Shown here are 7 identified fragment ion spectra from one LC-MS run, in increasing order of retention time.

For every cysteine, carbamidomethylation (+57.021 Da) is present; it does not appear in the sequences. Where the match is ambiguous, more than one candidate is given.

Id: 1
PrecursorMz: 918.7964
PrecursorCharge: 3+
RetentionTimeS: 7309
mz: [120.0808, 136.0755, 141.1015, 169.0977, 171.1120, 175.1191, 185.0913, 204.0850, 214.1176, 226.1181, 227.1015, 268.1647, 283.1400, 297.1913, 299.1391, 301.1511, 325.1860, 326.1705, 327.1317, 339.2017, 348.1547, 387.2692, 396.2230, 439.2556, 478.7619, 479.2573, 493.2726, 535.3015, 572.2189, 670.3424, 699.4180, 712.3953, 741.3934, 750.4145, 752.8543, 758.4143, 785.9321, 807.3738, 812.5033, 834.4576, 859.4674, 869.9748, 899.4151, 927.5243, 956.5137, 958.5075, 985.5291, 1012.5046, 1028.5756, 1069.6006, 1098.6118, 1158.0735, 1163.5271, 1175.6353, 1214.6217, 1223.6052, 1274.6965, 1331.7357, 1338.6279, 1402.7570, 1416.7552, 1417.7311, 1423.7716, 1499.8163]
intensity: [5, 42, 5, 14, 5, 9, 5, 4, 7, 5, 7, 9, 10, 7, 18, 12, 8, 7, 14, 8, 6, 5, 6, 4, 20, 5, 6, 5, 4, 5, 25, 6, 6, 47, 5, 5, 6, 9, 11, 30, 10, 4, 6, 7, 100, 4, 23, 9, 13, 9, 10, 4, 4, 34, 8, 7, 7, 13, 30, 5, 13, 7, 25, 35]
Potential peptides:
#1 YYLNDLDRVADPSYLPTQQDVLR - 90%
Labelled peaks:
  136.0755 immonium Y
  175.1191 y1
  299.1391 a2
  327.1317 b2
  348.1547 internal-PSY
  387.2692 y3
  478.7619 y8++
  535.3015 y9++
  741.3934 y6-NH3
  752.8543 b13-H2O++
  758.4143 y6
  859.4674 y7
  956.5137 y8
  1069.6006 y9
  1158.0735 y20++
  1214.6217 y21++
  1223.6052 b10
  1338.6279 b11
  1416.7552 y12
Probably mixed in: VAPAPAGVFTDIPISNIR [z=2] - b2 171.1120, b3 268.1647, b4 339.2017, y6 699.4180, y8 927.5243, y9 1028.5756, y10 1175.6353, y12 1331.7357, y13 1402.7570, y14 1499.8163

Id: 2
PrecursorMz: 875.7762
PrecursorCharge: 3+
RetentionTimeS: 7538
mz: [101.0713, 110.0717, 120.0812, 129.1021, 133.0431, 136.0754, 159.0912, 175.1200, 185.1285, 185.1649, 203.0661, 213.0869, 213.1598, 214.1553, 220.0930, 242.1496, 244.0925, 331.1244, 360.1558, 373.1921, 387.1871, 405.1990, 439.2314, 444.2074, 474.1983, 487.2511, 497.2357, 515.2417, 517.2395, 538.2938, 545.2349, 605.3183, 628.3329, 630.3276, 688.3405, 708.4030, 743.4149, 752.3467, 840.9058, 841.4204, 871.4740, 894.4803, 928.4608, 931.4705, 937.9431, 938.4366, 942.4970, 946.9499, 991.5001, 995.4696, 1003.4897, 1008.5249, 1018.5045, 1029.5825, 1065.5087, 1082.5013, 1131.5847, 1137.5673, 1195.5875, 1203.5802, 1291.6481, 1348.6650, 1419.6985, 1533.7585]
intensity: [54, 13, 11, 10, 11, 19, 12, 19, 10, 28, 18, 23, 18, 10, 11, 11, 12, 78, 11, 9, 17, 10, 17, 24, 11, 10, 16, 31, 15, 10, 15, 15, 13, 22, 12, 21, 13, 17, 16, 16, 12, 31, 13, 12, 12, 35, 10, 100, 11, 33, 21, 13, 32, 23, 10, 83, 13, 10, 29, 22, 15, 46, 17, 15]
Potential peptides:
#1 IVCSGLLQASSSNLISGSVM(ox)SIEEK - 99%
Labelled peaks:
  101.0713 immonium Q
  129.1021 y1-H2O
  133.0431 immonium C(cam)
  185.1649 a2
  213.1598 b2
  373.1921 b3
  387.1871 y3-H2O
  405.1990 y3
  517.2395 b5
  605.3183 y5
  630.3276 b6
  743.4149 b7
  752.3467 y6
  871.4740 b8
  931.4705 y9-CH4SO
  938.4366 y8
  942.4970 b9
  995.4696 y9
  1018.5045 y10-CH4SO
  1082.5013 y10
  1131.5847 y11-CH4SO
  1195.5875 y11
  1203.5802 b12
  1291.6481 y12-NH3

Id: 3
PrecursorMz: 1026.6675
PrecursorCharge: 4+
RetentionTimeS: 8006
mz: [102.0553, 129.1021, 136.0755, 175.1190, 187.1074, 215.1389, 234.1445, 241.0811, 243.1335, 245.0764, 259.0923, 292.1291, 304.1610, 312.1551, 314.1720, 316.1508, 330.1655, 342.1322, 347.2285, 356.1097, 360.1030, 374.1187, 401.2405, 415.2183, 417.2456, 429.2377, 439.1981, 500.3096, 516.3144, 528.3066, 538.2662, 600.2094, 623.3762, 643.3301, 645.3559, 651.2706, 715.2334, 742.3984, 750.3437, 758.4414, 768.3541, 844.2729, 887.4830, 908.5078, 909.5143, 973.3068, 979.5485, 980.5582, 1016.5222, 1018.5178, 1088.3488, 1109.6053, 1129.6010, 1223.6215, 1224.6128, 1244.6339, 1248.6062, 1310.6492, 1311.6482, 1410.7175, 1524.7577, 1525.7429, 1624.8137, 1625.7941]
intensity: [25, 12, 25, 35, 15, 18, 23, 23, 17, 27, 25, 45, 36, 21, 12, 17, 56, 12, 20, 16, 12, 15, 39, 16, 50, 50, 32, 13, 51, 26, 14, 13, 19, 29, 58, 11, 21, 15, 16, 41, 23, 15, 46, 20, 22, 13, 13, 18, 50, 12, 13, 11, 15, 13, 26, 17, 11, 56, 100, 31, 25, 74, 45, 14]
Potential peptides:
#1 YQFVTEPEDEEDEEDEEEEEDDEDLEELEVLER - 90%
Labelled peaks:
  102.0553 immonium E
  136.0755 immonium Y
  175.1190 y1
  292.1291 b2
  304.1610 y2
  342.1322 internal-PED
  356.1097 internal-EDE-H2O
  360.1030 internal-EDD
  374.1187 internal-EDE
  417.2456 y3
  439.1981 b3
  516.3144 y4
  538.2662 b4
  645.3559 y5
  750.3437 b6-H2O
  758.4414 y6
  768.3541 b6
  887.4830 y7
  1016.5222 y8
  1129.6010 y9
  1244.6339 y10
Probably mixed in: LTDVVDVSDEAGLDYLLSK [z=2] - b2 215.1389, y2 234.1445, b3 330.1655, y3 347.2285, b4 429.2377, b5 528.3066, y5 623.3762, b6 643.3301, b7 742.3984, y8 908.5078, y9 979.5485, y11 1223.6215, y12 1310.6492

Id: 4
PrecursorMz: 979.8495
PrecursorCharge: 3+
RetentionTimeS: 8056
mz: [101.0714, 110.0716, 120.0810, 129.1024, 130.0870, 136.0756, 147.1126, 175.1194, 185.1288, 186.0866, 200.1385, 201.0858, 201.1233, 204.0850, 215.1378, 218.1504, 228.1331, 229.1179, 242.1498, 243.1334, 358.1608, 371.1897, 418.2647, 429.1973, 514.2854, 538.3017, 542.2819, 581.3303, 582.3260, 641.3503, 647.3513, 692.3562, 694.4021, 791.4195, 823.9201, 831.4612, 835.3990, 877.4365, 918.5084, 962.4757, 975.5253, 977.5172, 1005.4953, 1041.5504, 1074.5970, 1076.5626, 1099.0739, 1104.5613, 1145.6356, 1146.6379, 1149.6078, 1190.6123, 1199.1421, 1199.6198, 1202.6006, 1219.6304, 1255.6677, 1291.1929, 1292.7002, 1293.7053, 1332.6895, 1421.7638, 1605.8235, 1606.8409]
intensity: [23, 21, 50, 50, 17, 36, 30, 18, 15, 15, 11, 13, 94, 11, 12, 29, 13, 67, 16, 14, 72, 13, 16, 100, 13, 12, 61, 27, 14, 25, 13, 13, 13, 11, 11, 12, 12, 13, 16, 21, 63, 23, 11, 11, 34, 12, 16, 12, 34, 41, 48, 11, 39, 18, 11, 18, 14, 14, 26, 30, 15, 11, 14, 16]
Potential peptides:
#1 DLEALVTDKSFIGQQFAVGSHIYSIAK - 99%
Labelled peaks:
  101.0714 immonium Q
  110.0716 immonium H
  120.0810 immonium F
  129.1024 y1-H2O
  130.0870 y1-NH3
  136.0756 immonium Y
  147.1126 y1
  185.1288 internal-AL
  186.0866 internal-GQ
  200.1385 y2-H2O
  201.0858 internal-EA
  201.1233 a2
  215.1378 internal-LE-CO
  218.1504 y2
  228.1331 internal-AVG
  229.1179 b2
  243.1334 internal-LE
  358.1608 b3
  418.2647 y4
  429.1973 b4
  514.2854 a5
  542.2819 b5
  581.3303 y5
  641.3503 b6
  694.4021 y6
  831.4612 y7
  918.5084 y8
  975.5253 y9
  1074.5970 y10
  1145.6356 y11
  1146.6379 y11 isotope
  1202.6006 b11-NH3
  1219.6304 b11
  1292.7002 y12
  1293.7053 y12 isotope
  1332.6895 b12
  1605.8235 y15

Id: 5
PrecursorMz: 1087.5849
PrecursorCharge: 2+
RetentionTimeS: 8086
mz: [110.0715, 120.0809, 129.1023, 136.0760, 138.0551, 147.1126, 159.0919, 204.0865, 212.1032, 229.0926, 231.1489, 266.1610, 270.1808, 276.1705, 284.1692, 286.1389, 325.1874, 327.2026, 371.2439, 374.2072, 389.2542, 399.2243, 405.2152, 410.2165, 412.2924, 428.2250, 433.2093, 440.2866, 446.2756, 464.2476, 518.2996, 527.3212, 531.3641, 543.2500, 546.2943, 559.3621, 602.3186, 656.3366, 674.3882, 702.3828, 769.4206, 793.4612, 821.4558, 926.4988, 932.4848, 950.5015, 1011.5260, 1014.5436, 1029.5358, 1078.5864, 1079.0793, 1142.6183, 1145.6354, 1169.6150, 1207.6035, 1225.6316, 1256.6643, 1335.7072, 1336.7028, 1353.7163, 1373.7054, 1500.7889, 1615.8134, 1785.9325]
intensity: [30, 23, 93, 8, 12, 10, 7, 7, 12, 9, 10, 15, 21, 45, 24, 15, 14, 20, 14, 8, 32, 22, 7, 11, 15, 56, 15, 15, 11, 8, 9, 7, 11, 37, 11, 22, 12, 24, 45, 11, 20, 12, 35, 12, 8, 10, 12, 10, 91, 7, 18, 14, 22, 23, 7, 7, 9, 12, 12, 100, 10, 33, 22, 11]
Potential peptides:
#1 FKLGLDFPNLPYLIDGSHK - 99%
Labelled peaks:
  110.0715 immonium H
  120.0809 immonium F
  129.1023 y1-H2O
  136.0760 immonium Y
  147.1126 y1
  212.1032 internal-PN
  266.1610 y2-H2O
  276.1705 b2
  284.1692 y2
  286.1389 internal-GLD
  325.1874 internal-PNL
  371.2439 b3-H2O
  374.2072 internal-LPY
  389.2542 b3
  399.2243 internal-LGLD
  410.2165 y4-H2O
  412.2924 internal-KLGL
  428.2250 y4
  433.2093 internal-GLDF
  446.2756 b4
  531.3641 a5
  543.2500 y5
  559.3621 b5
  602.3186 internal-PYLID
  656.3366 y6
  674.3882 b6
  769.4206 y7
  793.4612 a7
  821.4558 b7
  932.4848 y8
  1011.5260 y9-H2O
  1029.5358 y9
  1078.5864 p-H2O++
  1079.0793 p-NH3++
  1142.6183 y10
  1145.6354 b10
  1256.6643 y11
  1335.7072 y12-H2O
  1336.7028 y12-H2O isotope
  1353.7163 y12
  1500.7889 y13
  1615.8134 y14
  1785.9325 y16

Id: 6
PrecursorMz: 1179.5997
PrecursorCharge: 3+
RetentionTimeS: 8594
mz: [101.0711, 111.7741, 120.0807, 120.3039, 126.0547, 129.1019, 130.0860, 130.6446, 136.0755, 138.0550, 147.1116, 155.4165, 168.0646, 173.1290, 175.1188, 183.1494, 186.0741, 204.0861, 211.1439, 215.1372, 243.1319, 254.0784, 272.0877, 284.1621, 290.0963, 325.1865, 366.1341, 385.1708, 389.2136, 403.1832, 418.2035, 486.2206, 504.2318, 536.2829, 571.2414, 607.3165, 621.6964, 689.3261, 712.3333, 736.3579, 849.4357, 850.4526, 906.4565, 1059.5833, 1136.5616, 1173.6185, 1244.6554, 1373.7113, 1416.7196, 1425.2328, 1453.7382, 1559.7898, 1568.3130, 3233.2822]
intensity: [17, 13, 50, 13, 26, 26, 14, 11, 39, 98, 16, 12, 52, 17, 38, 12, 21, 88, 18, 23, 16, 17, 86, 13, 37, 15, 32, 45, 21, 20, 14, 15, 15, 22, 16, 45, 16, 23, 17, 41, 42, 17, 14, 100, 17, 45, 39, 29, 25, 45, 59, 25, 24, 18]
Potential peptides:
#1 DSSITQGPSFAYGELEKQLLQANPILEAFGNAK - 90%
Labelled peaks:
  101.0711 immonium Q
  120.0807 immonium F
  129.1019 y1-H2O
  130.0860 y1-NH3
  136.0755 immonium Y
  147.1116 y1
  183.1494 internal-PI-CO
  211.1439 internal-PI
  215.1372 internal-IT
  243.1319 internal-EL
  272.0877 b3-H2O
  290.0963 b3
  325.1865 internal-NPI
  385.1708 b4-H2O
  389.2136 y4
  403.1832 b4
  486.2206 b5-H2O
  504.2318 b5
  536.2829 y5
  607.3165 y6
  736.3579 y7
  849.4357 y8
  1059.5833 y10
  1173.6185 y11
  1244.6554 y12

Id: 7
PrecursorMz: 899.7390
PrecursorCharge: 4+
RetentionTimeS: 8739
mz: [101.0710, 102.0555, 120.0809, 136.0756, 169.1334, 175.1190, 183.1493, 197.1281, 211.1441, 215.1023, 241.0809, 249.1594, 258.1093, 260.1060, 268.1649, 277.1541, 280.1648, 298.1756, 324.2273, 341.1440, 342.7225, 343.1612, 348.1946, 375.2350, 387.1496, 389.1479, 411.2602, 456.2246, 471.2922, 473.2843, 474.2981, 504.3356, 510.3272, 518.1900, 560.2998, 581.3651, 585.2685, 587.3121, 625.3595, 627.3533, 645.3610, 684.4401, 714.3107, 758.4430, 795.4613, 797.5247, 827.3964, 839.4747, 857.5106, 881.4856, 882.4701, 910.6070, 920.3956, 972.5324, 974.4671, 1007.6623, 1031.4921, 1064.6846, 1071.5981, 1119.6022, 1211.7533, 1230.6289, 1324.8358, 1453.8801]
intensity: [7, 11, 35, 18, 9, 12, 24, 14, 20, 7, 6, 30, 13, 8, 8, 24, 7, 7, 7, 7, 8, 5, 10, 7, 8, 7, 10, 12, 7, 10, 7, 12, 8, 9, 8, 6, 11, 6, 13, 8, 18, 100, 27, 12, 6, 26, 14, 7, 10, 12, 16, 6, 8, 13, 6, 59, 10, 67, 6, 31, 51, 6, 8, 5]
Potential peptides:
#1 YIAPTVLVDVQETEPVMQEEIFGPILPLVTVR - 99%
Labelled peaks:
  101.0710 immonium Q
  102.0555 immonium E
  120.0809 immonium F
  136.0756 immonium Y
  169.1334 internal-PV-CO
  175.1190 y1
  183.1493 internal-PI-CO
  197.1281 internal-PV
  211.1441 internal-PI
  215.1023 internal-VD
  249.1594 a2
  258.1093 internal-QE
  260.1060 internal-MQ
  268.1649 internal-GPI
  277.1541 b2
  280.1648 internal-PTV-H2O
  298.1756 internal-PTV
  324.2273 internal-PIL
  342.7225 y6++
  343.1612 internal-DVQ
  348.1946 b3
  375.2350 y3
  387.1496 internal-QEE
  389.1479 internal-MQE
  411.2602 internal-PTVL
  456.2246 internal-PVMQ
  474.2981 y4
  504.3356 y9++
  510.3272 internal-PTVLV
  518.1900 internal-MQEE
  585.2685 internal-PVMQE
  625.3595 internal-PTVLVD
  627.3533 b6-H2O
  645.3610 b6
  684.4401 y6
  714.3107 internal-PVMQEE
  758.4430 b7
  797.5247 y7
  857.5106 b8
  910.6070 y8
  972.5324 b9
  1007.6623 y9
  1064.6846 y10
  1071.5981 b10
  1211.7533 y11
  1324.8358 y12
  1453.8801 y13

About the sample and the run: The sample was taken from Mus musculus. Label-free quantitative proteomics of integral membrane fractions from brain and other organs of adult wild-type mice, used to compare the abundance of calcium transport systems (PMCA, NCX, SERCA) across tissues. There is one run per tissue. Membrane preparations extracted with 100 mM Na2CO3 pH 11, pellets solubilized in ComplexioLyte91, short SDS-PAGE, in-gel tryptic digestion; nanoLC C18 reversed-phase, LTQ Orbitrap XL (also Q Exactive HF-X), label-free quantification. Recorded for this sample: genotype: wild type; material: bladder; extract: integral membrane fraction (carbonate-extracted); time: adult. Proteins were proteolysed with trypsin.